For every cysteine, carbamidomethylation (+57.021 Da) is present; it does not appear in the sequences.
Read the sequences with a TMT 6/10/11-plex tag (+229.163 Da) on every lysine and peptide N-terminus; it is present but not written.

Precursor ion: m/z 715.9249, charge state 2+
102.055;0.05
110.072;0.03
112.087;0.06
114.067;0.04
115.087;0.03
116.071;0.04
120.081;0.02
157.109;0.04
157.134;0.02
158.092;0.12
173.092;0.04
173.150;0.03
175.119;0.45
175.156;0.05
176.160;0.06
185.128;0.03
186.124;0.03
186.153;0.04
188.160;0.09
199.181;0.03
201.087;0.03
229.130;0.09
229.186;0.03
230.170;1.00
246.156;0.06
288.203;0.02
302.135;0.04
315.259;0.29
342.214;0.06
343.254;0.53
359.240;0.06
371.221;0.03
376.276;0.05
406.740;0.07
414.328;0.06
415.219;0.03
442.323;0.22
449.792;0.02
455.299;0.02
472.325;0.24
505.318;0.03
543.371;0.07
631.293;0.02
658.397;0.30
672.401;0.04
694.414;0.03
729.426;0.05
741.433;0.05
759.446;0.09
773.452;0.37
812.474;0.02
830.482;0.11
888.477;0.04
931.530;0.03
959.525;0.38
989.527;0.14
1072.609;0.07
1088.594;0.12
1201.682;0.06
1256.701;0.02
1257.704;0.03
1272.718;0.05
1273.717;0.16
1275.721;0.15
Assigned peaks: 102.055 is imm(E); 112.087 is imm(R-17); 157.109 is y1-18; 157.134 is internal LA-28; 158.092 is y1-17; 173.092 is internal TA; 175.119 is y1; 185.128 is internal LA; 201.087 is internal AE; 229.130 is y2-17; 230.170 is intact tag; 246.156 is y2; 302.135 is internal TAE; 315.259 is a1; 342.214 is y3-17; 343.254 is b1; 359.240 is y3; 414.328 is a2; 415.219 is internal TAEI; 442.323 is b2; 455.299 is y4-17; 472.325 is y4; 543.371 is b3; 658.397 is b4; 672.401 is y6; 741.433 is b5-18; 759.446 is b5; 773.452 is y7; 812.474 is b6-18; 830.482 is b6; 888.477 is y8; 931.530 is a7; 959.525 is b7; 989.527 is y9; 1072.609 is b8; 1088.594 is y10
Candidate: LVTDTAEILAR, very strong, 99%
Mods: only the fixed ones | Molecular formula: C60[13C]4H112N15[15N]O20 | Calculated monoisotopic mass: 1429.8343 Da | Error: +0.6 ppm | Intensity explained: 80% | Backbone bonds with an ion: 10 of 10 | Protein's organism: Mus musculus | Order taken from the database: none

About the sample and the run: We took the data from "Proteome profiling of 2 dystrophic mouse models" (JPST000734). The sample comes from Mus musculus. Sample conditions: strain: C57BL/6 background; material: tibialis anterior muscle; health: mixed: healthy and Duchenne muscular dystrophy models; time: 16 weeks of age; multiplexed genotypes: wild type, mdx, mdx52 (3 mice each); fraction: IEF fraction 36. Protease for the digest: trypsin. Peptides were fragmented with HCD and the spectra were recorded on Q Exactive.